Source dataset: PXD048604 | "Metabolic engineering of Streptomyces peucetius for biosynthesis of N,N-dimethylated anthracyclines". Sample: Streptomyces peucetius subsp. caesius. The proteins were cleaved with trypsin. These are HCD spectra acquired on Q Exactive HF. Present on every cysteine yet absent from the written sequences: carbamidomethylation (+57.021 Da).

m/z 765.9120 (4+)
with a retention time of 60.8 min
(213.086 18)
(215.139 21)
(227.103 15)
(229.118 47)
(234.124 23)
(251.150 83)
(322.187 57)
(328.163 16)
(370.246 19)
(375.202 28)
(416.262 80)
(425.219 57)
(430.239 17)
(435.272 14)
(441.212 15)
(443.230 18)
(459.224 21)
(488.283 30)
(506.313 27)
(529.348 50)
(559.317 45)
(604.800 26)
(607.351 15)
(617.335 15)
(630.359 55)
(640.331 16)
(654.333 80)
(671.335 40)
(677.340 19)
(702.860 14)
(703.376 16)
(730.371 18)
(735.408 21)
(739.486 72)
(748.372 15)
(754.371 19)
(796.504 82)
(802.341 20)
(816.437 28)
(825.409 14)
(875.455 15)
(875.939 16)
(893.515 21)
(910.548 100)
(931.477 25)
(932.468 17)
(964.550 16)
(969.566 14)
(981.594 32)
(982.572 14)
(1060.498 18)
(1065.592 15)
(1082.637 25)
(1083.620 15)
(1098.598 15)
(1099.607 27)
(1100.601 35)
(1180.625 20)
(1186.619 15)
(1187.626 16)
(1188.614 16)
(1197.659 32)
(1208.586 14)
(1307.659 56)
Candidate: IHALATGAKDDDVPPFTLDTADGPLLGALR
Confidence: 90%
Modifications: none
Theoretical neutral mass: 3059.5928 Da
Mass error: +8.5 ppm
Explained intensity: 46%
Cleavages seen: 16 of 29
Neutral mass: 3059.619 Da
Residues the ladder does not order: I1-H2, G7-A8, K9-D12, P15-T17, L18-D19, A21-D22, P24-L25, G27-R30
Annotation:
(213.086 18) <unassigned>
(215.139 21) <internal-TL>
(227.103 15) <unassigned>
(229.118 47) <unassigned>
(234.124 23) <unassigned>
(251.150 83) <b2>
(322.187 57) <b3>
(328.163 16) <unassigned>
(370.246 19) <y7^2>
(375.202 28) <unassigned>
(416.262 80) <y4>
(425.219 57) <unassigned>
(430.239 17) <unassigned>
(435.272 14) <b4>
(441.212 15) <unassigned>
(443.230 18) <internal-PPFT>
(459.224 21) <unassigned>
(488.283 30) <unassigned>
(506.313 27) <b5>
(529.348 50) <y5>
(559.317 45) <unassigned>
(604.800 26) <b12^2>
(607.351 15) <b6>
(617.335 15) <unassigned>
(630.359 55) <unassigned>
(640.331 16) <unassigned>
(654.333 80) <b13^2>
(671.335 40) <unassigned>
(677.340 19) <unassigned>
(702.860 14) <b14^2>
(703.376 16) <unassigned>
(730.371 18) <unassigned>
(735.408 21) <b8>
(739.486 72) <y7>
(748.372 15) <unassigned>
(754.371 19) <unassigned>
(796.504 82) <y8>
(802.341 20) <unassigned>
(816.437 28) <unassigned>
(825.409 14) <unassigned>
(875.455 15) <b17^2>
(875.939 16) <unassigned>
(893.515 21) <y9-H2O>
(910.548 100) <unassigned>
(931.477 25) <unassigned>
(932.468 17) <unassigned>
(964.550 16) <y10-H2O>
(969.566 14) <unassigned>
(981.594 32) <unassigned>
(982.572 14) <y10>
(1060.498 18) <unassigned>
(1065.592 15) <y11-H2O>
(1082.637 25) <unassigned>
(1083.620 15) <y11>
(1098.598 15) <unassigned>
(1099.607 27) <unassigned>
(1100.601 35) <unassigned>
(1180.625 20) <y12-H2O>
(1186.619 15) <unassigned>
(1187.626 16) <unassigned>
(1188.614 16) <unassigned>
(1197.659 32) <unassigned>
(1208.586 14) <b12>
(1307.659 56) <b13>
Likely also present: EVFTVTPTETEEDWAAIAER, 3+, precursor 765.37. Ions: b2 229.118, y3 375.202, y4 488.283, y5 559.317, y6 630.359, y7 816.437